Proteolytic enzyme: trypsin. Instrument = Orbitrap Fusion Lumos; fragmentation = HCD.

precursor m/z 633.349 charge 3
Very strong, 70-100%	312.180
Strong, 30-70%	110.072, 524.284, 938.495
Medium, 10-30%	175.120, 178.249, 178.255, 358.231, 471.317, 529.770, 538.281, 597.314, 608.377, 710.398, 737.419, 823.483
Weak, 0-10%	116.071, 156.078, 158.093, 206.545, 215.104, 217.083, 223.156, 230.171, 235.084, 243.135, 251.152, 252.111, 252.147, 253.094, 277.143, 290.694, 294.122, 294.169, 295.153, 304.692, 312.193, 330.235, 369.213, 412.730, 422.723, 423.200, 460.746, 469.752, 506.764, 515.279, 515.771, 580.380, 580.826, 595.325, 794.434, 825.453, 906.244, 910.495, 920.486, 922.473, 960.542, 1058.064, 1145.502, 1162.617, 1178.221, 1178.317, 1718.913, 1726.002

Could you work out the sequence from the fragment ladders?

Precursor m/z 633.349, charge 3+, neutral mass 1897.025 Da.

y series read C-terminus first; origin at water plus a proton (19.018):
y1 175.120: +156.102 = R
y2 312.180: +137.060 = H
y? 597.314: +285.134 = maybe E + R, or V + W; order not shown
y? 710.398: +113.084 = L/I
y? 823.483: +113.085 = L/I
y? 960.542: +137.059 = H
From the last y ion up to MH+: 937.49 = an unread stretch

b series, read from the N-terminus, beginning at a proton (1.007):
b1 358.231: +357.224 = Q with the terminal +229.16
b2 471.317: +113.086 = L/I
b3 608.377: +137.060 = H
b4 737.419: +129.042 = E
b6 938.495: +201.076 = maybe N + S; order not shown

Putting the steps together: [+229.1629]-QLHE[gap 201.076]HLL[gap 285.134]HR. This is not a full sequence. I and L are not distinguished.

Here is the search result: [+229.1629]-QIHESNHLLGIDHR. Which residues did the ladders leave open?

201.076: SN, 201.075 by calculation
285.134: GID, 285.132 by calculation
Peptide mass: 1897.012 Da (calculated).

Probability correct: 99%
Annotated peaks:
mz,ion
110.072,imm(H)
158.093,y1-17
175.120,y1
217.083,int. ES
223.156,int. IH-28
230.171,intact tag
251.152,int. IH
252.111,int. NH
253.094,int. DH
294.169,y2-18
295.153,y2-17
304.692,b3^2
312.180,y2
330.235,a1
358.231,b1
369.213,b4^2
412.730,b5^2
423.200,int. GIDH
460.746,b6-18^2
469.752,b6^2
471.317,b2
529.770,b7-17^2
538.281,b7^2
580.380,a3
597.314,y5
608.377,b3
710.398,y6
737.419,b4
823.483,y7
910.495,a6
920.486,b6-18
938.495,b6
960.542,y8